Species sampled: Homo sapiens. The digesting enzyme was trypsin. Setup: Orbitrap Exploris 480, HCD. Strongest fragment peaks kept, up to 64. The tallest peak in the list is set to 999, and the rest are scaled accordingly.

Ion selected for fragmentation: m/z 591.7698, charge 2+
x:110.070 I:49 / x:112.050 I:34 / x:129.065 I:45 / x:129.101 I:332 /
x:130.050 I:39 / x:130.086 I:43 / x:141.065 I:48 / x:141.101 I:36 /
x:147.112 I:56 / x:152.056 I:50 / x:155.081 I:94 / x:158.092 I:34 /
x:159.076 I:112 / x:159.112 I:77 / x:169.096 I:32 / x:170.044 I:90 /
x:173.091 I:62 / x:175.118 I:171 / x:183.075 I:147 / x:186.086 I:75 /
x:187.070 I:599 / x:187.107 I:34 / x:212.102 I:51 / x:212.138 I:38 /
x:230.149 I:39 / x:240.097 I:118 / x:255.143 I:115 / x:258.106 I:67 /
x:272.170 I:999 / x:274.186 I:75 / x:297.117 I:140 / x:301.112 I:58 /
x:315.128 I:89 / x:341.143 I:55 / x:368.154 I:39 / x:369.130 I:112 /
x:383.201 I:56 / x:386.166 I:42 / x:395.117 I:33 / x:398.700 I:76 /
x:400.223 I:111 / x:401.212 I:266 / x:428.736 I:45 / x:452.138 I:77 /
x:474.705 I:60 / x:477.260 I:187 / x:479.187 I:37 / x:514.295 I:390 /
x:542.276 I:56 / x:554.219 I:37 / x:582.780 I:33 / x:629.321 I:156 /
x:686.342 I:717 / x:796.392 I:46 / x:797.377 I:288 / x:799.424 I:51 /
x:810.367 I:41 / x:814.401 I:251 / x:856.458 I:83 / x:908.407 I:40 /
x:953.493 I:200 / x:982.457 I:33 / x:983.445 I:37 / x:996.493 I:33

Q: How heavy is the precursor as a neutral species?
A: 1181.525 Da [(m/z − 1.00728) × 2].

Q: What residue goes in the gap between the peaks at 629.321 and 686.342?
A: The interval measures 57.021 and matches glycine (G), residue mass 57.021.

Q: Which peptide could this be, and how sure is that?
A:
  EAGE[Dehydrated]QGDIEPR [fairly confident]

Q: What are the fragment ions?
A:
  175.118 y1
  272.170 y2
  401.212 y3
  514.295 y4
  629.321 y5
  686.342 y6
  814.401 y7
  982.457 y9
  258.106 b3
  554.219 b6
  158.092 y1-NH3
  255.143 y2-NH3
  383.201 y3-H2O
  796.392 y7-H2O
  797.377 y7-NH3
  398.700 y7-H2O^2
  908.407 y8-NH3
  183.075 b2-H2O
  240.097 b3-H2O
  479.187 b5-H2O
  173.091 a2
  129.065 internal AG
  186.086 internal QG
  297.117 internal GE[Dehydrated]Q
  301.112 internal QGD
  368.154 internal AGE[Dehydrated]Q